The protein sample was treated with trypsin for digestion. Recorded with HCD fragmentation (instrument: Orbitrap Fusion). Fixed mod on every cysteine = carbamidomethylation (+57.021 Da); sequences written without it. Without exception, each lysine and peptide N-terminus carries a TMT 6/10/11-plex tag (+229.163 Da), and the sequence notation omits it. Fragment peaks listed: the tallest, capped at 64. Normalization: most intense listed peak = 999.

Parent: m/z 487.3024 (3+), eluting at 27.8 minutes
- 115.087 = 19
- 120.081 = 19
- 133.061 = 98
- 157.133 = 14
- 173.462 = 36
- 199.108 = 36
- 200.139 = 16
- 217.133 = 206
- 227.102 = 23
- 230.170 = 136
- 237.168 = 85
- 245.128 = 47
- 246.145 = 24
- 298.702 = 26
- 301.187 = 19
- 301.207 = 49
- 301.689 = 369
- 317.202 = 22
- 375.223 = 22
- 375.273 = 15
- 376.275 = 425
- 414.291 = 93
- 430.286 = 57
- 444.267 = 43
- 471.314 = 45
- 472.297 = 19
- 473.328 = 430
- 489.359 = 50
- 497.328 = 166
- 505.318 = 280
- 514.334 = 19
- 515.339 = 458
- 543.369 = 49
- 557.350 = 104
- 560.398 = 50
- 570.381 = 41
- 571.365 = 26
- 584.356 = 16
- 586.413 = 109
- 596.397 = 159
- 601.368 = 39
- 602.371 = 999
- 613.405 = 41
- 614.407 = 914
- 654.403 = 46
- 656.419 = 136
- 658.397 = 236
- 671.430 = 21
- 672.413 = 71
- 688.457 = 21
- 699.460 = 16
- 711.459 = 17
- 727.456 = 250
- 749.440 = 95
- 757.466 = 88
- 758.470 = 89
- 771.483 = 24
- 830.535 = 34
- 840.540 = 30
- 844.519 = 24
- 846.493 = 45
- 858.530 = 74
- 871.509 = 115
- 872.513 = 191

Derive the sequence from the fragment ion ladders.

For the precursor at m/z 487.3024 in charge state 3+, the neutral mass is 1458.885 Da.

y series read C-terminus first; origin at water plus a proton (19.018):
y1 376.275: +357.257 = K(+229.16)
y2 505.318: +129.043 = E
y3 602.371: +97.053 = P
y4 749.440: +147.069 = F
y5 846.493: +97.053 = P
The last y ion falls 613.40 short of MH+, which corresponds to an open gap

Stepping through the b ions from the N-terminus, beginning from a proton (1.007):
b1 301.207: +300.200 = A with the terminal +229.16
b2 414.291: +113.084 = L/I
b3 515.339: +101.048 = T
b4 614.407: +99.068 = V
b5 711.459: +97.052 = P
b6 858.530: +147.071 = F
Going from the last b ion to the whole peptide (MH+ minus water): 583.35 = an open gap

The matching peptide is ALTVPFPEK; 1458.885 Da is its calculated mass. The ladders do not distinguish L from I.

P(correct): 0.99
Ion assignments: {"y1": 376.275, "y2": 505.318, "y3": 602.371, "y3++": 301.689, "y4": 749.440, "y4++": 375.223, "y5": 846.493, "b1": 301.207, "b2": 414.291, "b3": 515.339, "b4": 614.407, "b5": 711.459, "b6": 858.530, "y3-H2O": 584.356, "b3-H2O": 497.328, "b4-H2O": 596.397, "a6": 830.535, "internal PE-CO": 199.108, "internal PF-CO": 217.133, "internal PE": 227.102, "internal PF": 245.128, "imm F": 120.081, "whole tag": 230.170}
Probably mixed in: SIIDVNLPK (3+, m/z 486.31): b2 430.286, y2 473.328, b3 543.369, y3 586.413, b4 658.397, b5 757.466, b6 871.509